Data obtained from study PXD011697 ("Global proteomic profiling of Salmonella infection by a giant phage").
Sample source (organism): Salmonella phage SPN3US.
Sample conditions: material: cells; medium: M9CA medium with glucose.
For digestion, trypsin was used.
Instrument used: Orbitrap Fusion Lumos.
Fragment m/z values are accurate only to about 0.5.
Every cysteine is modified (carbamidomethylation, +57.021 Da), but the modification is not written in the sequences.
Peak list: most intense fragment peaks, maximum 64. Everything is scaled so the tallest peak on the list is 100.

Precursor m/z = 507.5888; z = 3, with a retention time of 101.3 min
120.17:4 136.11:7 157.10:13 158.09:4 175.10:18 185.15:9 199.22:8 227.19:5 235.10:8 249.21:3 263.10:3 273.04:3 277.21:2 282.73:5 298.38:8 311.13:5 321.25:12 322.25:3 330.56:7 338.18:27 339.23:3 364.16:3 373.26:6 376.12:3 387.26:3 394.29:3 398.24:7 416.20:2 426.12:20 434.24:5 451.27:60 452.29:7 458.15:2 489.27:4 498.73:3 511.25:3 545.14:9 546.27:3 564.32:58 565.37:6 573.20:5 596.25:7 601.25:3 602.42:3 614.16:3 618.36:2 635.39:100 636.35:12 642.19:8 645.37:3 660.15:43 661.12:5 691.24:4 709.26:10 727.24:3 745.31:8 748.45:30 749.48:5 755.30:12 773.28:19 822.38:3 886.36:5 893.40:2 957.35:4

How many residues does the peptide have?
Length: 12 residues.

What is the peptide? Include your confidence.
{"SM[Oxidation]YM[Oxidation]DLLALLYR": "near certain"}

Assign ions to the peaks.
635.39 -> y5 | 451.27 -> y3 | 564.32 -> y4 | 660.15 -> b5 | 748.45 -> y6 | 338.18 -> y2 | 773.28 -> b6 | 175.10 -> y1 | 157.10 -> y1-H2O | 321.25 -> y2-NH3 | 755.30 -> b6-H2O | 636.35 -> y5 M+1 | 545.14 -> b4 | 235.10 -> b2 | 642.19 -> b5-H2O | 136.11 -> Y immonium | 398.24 -> b3 | 452.29 -> y3 M+1 | 565.37 -> y4 M+1 | 749.48 -> y6 M+1 | 434.24 -> y3-NH3 | 886.36 -> b7 | 661.12 -> b5 M+1 | 957.35 -> b8 | 546.27 -> b4 M+1 | 387.26 -> b6^2 | 618.36 -> y5-NH3

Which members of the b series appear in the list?
b2, b3, b4, b5, b6, b7 and b8.

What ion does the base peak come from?
m/z 635.39, ion y5, the last 5 residues (ALLYR), charge 1+.

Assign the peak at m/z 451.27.
The ion y3 gives the peak at m/z 451.27; it corresponds to the last 3 residues (LYR), charge 1+.